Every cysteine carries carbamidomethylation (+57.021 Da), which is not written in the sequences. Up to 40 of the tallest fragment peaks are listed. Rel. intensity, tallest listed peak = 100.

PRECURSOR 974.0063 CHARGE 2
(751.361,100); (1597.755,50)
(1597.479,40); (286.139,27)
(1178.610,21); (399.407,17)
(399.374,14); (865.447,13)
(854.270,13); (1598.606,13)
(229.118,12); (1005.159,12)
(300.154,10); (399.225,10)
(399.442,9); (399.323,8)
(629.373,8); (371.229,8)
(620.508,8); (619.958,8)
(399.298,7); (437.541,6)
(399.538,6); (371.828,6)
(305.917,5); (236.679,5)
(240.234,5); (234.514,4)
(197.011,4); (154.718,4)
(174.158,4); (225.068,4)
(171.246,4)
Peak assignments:
y7 751.361
y11 1178.610
b2 +VE 229.118
b3 +G 286.139
b4 +I 399.225
b9-H2O 865.447
a4 371.229
internal-EGI 300.154
Top candidate: VEGIVEAANSLLPSYAADK
Probability correct: 90%
Modified residues: none
Formula: C86H139N21O30
Calculated mass: 1945.9997 Da
Mass error: -0.8 ppm
Intensity explained: 43%
Bonds covered: 5 of 18
Species: Schistosoma mansoni
Measured neutral mass: 1945.998 Da
Residues whose order the peaks leave open: V1-E2, V5-A8, N9-L12, P13-K19

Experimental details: Sample source (organism): Schistosoma mansoni. Proteolytic enzyme: trypsin. Acquisition was done on Q Exactive HF.